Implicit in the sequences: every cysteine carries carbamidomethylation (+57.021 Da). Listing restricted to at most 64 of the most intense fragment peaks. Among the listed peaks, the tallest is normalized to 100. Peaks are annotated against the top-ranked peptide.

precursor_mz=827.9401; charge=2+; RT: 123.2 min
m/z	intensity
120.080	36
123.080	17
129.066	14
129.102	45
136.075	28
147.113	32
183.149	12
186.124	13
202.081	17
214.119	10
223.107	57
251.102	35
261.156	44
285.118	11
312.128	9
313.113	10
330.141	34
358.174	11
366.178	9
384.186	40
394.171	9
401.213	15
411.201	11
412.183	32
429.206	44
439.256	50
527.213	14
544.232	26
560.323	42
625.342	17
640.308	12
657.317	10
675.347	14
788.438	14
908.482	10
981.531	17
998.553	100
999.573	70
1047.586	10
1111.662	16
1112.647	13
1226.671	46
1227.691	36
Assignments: b2 = 129.07 | y1-H2O = 129.10 | y1 = 147.11 | int NV-CO = 186.12 | int SN = 202.08 | int NV = 214.12 | y2 = 261.16 | b4-H2O = 312.13 | b4-NH3 = 313.11 | b4 = 330.14 | int GSNV = 358.17 | a5 = 401.21 | b5-H2O = 411.20 | b5-NH3 = 412.18 | b5 = 429.21 | int DLPL = 439.26 | b6-NH3 = 527.21 | b6 = 544.23 | y4 = 560.32 | b7 = 657.32 | y5 = 675.35 | y6 = 788.44 | y8-NH3 = 981.53 | y8 = 998.55 | y9 = 1111.66 | y10 = 1226.67
Best hit: AGSNVDLPLLDWLNK
Assignment confidence: very high
Mods: none | Bonds covered: 10 of 14 | Measured neutral mass: 1653.866 Da | Termini: one end was not made by the enzyme

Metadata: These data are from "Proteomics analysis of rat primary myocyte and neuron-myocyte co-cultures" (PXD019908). In terms of species, the sample is from Rattus norvegicus. The sample was digested using trypsin. The peptides were measured on Q Exactive.